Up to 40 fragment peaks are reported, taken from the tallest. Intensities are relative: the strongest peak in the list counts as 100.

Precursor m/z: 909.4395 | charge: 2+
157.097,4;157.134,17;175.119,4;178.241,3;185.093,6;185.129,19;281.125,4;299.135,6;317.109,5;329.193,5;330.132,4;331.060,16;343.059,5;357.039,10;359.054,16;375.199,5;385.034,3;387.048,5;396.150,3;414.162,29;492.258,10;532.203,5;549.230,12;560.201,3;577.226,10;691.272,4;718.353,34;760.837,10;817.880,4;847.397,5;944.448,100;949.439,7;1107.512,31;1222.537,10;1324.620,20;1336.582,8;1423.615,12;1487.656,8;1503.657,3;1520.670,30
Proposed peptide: ALLPSNDYPEPEYGPR
Match probability: 0.99
Calculated monoisotopic mass: 1816.8632 Da | Share of listed intensity explained: 72% | Bond coverage: 12 of 15 | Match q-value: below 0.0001 | Neutral mass: 1816.864 Da | Stretches of unproven order: A1-L2, P11-E12, G14-P15
Peak annotations:
internal-PS-28: 157.097
a2: 157.134
y1: 175.119
internal-PS: 185.093
b2: 185.129
internal-PSN-18: 281.125
internal-PSN: 299.135
internal-SND: 317.109
y3: 329.193
internal-PSND: 414.162
y4: 492.258
internal-PSNDY: 577.226
y6: 718.353
y13^2: 760.837
y7: 847.397
y8: 944.448
y9: 1107.512
y10: 1222.537
y11: 1336.582
y12: 1423.615
y13: 1520.670

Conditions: This sample is of Moorella thermoacetica ATCC 39073 origin. Proteomics of the Moorella thermoacetica-CdS photosynthetic biohybrid system, aiming to clarify electron transport, CO2 fixation and energy production. Conditions of this sample: strain: ATCC 39073. Enzyme used for proteolysis: trypsin. Fragmentation by HCD; spectra measured on Orbitrap Fusion Lumos.